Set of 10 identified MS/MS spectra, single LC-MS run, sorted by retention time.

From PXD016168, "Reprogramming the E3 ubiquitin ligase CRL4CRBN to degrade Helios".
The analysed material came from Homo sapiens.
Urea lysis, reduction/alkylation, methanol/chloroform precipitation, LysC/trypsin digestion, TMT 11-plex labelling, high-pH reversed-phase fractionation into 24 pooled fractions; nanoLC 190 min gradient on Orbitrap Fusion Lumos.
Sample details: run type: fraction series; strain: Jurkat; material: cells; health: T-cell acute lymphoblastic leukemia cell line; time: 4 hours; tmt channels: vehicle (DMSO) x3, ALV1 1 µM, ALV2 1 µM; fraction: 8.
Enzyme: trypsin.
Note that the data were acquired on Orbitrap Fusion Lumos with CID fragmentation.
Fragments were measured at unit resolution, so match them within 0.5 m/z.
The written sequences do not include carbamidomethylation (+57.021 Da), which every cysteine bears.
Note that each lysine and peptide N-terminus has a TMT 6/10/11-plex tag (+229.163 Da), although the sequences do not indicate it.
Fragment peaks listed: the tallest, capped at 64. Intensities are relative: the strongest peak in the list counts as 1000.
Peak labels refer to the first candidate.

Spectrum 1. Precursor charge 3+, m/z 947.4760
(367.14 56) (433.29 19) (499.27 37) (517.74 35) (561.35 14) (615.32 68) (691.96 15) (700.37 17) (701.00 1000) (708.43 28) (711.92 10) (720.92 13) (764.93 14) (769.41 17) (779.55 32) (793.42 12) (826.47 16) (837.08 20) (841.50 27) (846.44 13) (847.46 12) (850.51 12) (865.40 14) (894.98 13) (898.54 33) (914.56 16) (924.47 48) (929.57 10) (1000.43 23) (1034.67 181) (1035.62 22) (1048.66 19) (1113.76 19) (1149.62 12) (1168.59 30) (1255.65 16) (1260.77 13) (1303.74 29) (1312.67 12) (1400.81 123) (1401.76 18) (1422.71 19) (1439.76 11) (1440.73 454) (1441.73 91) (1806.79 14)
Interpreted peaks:
517.74 y8++
615.32 b3
701.00 y12++
708.43 y4
779.55 y5
837.08 y15++
841.50 b5
850.51 y6
924.47 b6-H2O
1000.43 y18++
1034.67 y8
1035.62 y8 M+1
1149.62 y9
1168.59 b8
1255.65 b9
1303.74 y11
1312.67 b10
1400.81 y12
1401.76 y12 M+1
1440.73 b11
1441.73 b11 M+1
Best match: QQEPETPESGQPPGDPSAAFQGK, 99%
Calculated monoisotopic mass: 2839.4030 Da | Precursor mass error: +1.1 ppm | Share of listed intensity explained: 84%

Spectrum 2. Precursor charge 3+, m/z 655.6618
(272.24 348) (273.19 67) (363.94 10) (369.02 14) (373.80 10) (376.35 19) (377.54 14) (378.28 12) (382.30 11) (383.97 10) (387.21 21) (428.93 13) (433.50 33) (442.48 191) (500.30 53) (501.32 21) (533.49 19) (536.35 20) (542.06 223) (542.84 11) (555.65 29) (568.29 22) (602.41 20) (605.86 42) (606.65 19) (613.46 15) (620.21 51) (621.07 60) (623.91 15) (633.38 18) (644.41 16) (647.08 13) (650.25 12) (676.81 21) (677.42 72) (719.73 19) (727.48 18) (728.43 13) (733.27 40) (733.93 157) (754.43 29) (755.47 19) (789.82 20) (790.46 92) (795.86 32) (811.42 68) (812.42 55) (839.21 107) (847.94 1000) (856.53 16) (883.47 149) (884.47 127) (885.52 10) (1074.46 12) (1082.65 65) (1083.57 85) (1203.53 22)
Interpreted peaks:
272.24 y2
387.21 y3
442.48 b5++
500.30 y4
501.32 y4 M+1
542.06 y9++
568.29 b3
676.81 b9++
733.27 b10++
754.43 b4
789.82 b11++
839.21 b12-NH3++
856.53 y7
883.47 b5
1082.65 y9
Best match: HNSWEPEENILDPR, 99%
Calculated monoisotopic mass: 1963.9591 Da | Precursor mass error: +2.3 ppm | Share of listed intensity explained: 36%

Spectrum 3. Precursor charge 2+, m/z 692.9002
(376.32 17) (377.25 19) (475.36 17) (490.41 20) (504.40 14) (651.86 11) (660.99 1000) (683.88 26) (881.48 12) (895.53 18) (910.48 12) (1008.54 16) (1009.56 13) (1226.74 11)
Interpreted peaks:
376.32 y1
377.25 b1
475.36 y2
490.41 b2
683.88 precursor-H2O++
910.48 b6
1009.56 b7
Best match: FLGSM[Oxidation]EVK, 90%
Calculated monoisotopic mass: 1383.7838 Da | Precursor mass error: +1.5 ppm | Share of listed intensity explained: 10%

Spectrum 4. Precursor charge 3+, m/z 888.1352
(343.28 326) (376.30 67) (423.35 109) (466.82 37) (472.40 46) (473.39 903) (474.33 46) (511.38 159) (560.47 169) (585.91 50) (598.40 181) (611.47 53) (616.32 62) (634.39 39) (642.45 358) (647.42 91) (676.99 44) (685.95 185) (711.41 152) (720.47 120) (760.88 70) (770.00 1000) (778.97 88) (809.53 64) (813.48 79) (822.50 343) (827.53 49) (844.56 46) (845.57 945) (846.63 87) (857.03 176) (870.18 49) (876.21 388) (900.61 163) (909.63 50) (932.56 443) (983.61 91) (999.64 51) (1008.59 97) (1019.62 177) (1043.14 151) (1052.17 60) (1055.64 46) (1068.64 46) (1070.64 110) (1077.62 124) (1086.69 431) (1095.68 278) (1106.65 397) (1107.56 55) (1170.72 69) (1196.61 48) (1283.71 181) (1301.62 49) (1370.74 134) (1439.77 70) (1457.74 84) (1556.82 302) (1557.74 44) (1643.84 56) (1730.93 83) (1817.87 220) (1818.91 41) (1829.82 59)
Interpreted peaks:
343.28 b1
376.30 y1
423.35 y6++ or b2-NH3
466.82 y7++
473.39 y2
474.33 y2 M+1
511.38 b3
560.47 y3
585.91 b10++
598.40 b4
642.45 b11++
647.42 y4
676.99 b12-H2O++
685.95 b12++
720.47 b13-H2O++
770.00 b14-H2O++
778.97 b14++
813.48 b15-H2O++
822.50 b15++
827.53 y6-H2O
845.57 y6
846.63 y6 M+1
857.03 b16-H2O++
900.61 b17-H2O++
909.63 b17++
932.56 y7
999.64 b19-H2O++
1008.59 b19++
1019.62 y8
1043.14 b20-H2O++
1052.17 b20++
1055.64 b9
1086.69 b21-H2O++
1095.68 b21++
1106.65 y9
1107.56 y9 M+1
1170.72 b10
1283.71 b11
1370.74 b12
1439.77 b13-H2O
1457.74 b13
1556.82 b14
1557.74 b14 M+1
1643.84 b15
1730.93 b16
1817.87 b17
1818.91 b17 M+1
Best match: LPASPSGSEDLSSVSSSPTSSPK, 99%
Calculated monoisotopic mass: 2661.3751 Da | Precursor mass error: +3.3 ppm | Share of listed intensity explained: 86%

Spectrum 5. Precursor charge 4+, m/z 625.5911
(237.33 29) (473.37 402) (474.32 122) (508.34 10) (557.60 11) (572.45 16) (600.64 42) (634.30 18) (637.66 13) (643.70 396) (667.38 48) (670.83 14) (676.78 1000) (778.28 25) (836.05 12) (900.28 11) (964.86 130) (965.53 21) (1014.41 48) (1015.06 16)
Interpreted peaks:
237.33 y2++
473.37 y2
474.32 y2 M+1
600.64 b13+++
643.70 b14+++
676.78 b15+++
778.28 b11++
964.86 b14++
1014.41 b15++
Best match: RPHNAIFVNFEDEEVPK, 90%
Calculated monoisotopic mass: 2498.3324 Da | Precursor mass error: +1.2 ppm | Share of listed intensity explained: 92%

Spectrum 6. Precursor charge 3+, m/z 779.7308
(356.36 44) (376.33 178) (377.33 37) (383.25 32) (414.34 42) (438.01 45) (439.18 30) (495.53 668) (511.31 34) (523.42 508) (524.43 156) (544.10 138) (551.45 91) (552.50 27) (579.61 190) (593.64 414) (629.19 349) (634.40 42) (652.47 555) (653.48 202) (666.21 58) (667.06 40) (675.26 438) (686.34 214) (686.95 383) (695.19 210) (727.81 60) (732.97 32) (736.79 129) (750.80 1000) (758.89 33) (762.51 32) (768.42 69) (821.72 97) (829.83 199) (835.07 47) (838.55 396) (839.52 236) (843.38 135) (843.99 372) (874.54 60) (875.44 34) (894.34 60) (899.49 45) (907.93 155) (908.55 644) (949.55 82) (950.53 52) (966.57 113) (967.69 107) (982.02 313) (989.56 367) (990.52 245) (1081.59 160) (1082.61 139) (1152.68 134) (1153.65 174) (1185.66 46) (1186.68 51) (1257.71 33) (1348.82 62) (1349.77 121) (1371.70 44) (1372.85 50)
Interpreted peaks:
356.36 b4++
376.33 y1
377.33 y1 M+1
414.34 b2
438.01 b5++
495.53 b6++
523.42 y2
524.43 y2 M+1
544.10 b7++
551.45 b3
552.50 b3 M+1
593.64 b8++
629.19 b9++
634.40 y3-H2O
652.47 y3
653.48 y3 M+1
675.26 y9++
686.34 b10++
750.80 b11++
838.55 y4
839.52 y4 M+1
843.38 b12++
874.54 b5
875.44 b5 M+1
907.93 b13++
949.55 y5-NH3
950.53 y5-NH3 M+1
966.57 y5
989.56 b6
990.52 b6 M+1
1081.59 y6
1082.61 y6 M+1
1152.68 y7
1185.66 b8
1348.82 y9
1371.70 b10
Best match: ALHCYDPVADQWEFK, 99%
Calculated monoisotopic mass: 2336.1665 Da | Precursor mass error: +1.7 ppm | Share of listed intensity explained: 68%

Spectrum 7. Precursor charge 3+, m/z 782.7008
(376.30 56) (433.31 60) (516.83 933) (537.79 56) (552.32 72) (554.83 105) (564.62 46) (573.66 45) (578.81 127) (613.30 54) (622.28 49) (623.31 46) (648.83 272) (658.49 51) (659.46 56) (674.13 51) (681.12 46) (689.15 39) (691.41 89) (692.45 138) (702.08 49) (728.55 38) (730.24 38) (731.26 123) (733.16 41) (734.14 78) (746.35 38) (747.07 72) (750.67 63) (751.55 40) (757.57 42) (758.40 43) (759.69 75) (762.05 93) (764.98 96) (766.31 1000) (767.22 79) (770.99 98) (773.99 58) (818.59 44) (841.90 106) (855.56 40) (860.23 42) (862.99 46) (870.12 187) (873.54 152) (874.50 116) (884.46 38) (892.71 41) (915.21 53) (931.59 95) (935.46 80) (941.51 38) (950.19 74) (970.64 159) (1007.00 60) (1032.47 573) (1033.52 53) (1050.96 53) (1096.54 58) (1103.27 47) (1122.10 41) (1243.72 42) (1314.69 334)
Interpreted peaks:
516.83 y8++
552.32 y9++
578.81 b7++
648.83 b9-H2O++
692.45 b4
855.56 b5
935.46 y7
970.64 b6
1032.47 y8
1033.52 y8 M+1
1243.72 b8
1314.69 b9
Best match: LSYVYDWSAPPSQCCQR, 99%
Calculated monoisotopic mass: 2345.0772 Da | Precursor mass error: +1.4 ppm | Share of listed intensity explained: 40%

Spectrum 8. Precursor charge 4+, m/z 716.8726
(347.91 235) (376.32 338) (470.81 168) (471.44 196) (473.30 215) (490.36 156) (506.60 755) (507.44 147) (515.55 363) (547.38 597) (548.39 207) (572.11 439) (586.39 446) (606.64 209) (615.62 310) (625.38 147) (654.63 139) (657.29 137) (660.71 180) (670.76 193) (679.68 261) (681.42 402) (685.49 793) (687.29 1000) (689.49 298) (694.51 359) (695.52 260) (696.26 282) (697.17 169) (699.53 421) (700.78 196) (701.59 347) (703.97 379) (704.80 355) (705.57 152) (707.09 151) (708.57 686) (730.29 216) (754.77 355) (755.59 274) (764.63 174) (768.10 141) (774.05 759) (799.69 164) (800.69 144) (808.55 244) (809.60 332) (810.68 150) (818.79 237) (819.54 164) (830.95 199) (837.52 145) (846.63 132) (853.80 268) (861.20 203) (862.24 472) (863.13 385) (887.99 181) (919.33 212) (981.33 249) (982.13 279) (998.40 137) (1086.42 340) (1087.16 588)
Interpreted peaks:
347.91 y4++
376.32 y1
473.30 y2-NH3
490.36 y2
515.55 b7++
547.38 y3
548.39 y3 M+1
572.11 b8++
615.62 b9++
654.63 b15+++
679.68 b10++
694.51 y4
703.97 y10++
754.77 y11++
764.63 b12-H2O++
818.79 y12++
862.24 y13++
981.33 b15++
1086.42 b17++
Best match: HYDLLSALSQTSYHDPIM[Oxidation]GNK, 99%
Calculated monoisotopic mass: 2863.4580 Da | Precursor mass error: +1.1 ppm | Share of listed intensity explained: 30%

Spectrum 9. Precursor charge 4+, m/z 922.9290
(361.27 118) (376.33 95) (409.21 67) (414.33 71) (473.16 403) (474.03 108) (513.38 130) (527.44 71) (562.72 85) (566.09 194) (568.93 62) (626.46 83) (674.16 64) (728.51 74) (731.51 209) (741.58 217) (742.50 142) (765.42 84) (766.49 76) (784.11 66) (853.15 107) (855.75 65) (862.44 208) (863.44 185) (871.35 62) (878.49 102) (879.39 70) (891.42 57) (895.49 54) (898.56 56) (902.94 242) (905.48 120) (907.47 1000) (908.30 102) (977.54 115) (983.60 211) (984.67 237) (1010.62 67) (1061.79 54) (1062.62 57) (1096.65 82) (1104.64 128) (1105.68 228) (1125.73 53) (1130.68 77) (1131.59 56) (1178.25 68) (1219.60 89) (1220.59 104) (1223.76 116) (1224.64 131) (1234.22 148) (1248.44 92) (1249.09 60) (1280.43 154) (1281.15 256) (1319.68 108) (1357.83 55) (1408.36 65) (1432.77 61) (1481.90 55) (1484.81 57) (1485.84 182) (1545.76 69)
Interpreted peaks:
376.33 y1
513.38 y2
566.09 y8++
728.51 y4
765.42 b4
784.11 y11++
878.49 b5
879.39 b5 M+1
977.54 b6
984.67 b14-H2O++
1130.68 y8
1131.59 y8 M+1
1223.76 b17++ or b8
1224.64 y18-H2O++
1280.43 b18++
1319.68 b19-H2O++
Best match: EDYQLVM[Oxidation]VCDGDWEHCYLPSAFSQHK, 99%
Calculated monoisotopic mass: 3687.6838 Da | Precursor mass error: +0.8 ppm | Share of listed intensity explained: 22%

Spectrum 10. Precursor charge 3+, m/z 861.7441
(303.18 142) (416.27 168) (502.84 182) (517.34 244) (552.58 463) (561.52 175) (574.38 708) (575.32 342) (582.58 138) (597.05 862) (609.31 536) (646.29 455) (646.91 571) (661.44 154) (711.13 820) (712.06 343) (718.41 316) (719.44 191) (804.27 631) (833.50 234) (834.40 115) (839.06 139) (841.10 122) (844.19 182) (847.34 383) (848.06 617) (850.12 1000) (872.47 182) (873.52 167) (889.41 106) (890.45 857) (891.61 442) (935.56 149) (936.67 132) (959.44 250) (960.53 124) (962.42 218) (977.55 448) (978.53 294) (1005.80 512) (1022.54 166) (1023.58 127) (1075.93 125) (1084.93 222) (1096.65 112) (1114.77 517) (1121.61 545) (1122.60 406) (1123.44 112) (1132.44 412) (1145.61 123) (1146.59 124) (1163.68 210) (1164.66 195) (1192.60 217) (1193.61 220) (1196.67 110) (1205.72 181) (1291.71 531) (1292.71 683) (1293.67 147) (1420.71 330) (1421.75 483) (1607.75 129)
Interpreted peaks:
303.18 y2
416.27 y3
517.34 y4
561.52 b9++
574.38 y5
575.32 y5 M+1
582.58 y11++
597.05 b10++
646.29 b11++
661.44 y6
711.13 b12++
718.41 y7
719.44 y7 M+1
804.27 b13++
833.50 y8
834.40 y8 M+1
847.34 b14++
872.47 y9-H2O
890.45 y9
891.61 y9 M+1
935.56 b7
959.44 y10-H2O
962.42 b17++
977.55 y10
978.53 y10 M+1
1005.80 b18++
1022.54 b8
1023.58 b8 M+1
1084.93 b20++
1121.61 b9
1122.60 b9 M+1
1145.61 y11-H2O
1146.59 y11-NH3
1163.68 y11
1192.60 b10
1291.71 b11
1292.71 y12
1293.67 y12 M+1
1420.71 b12
Best match: FEGGEDASVAVEWSGDGSGTLQR, 99%
Calculated monoisotopic mass: 2582.2088 Da | Precursor mass error: +0.7 ppm | Share of listed intensity explained: 65%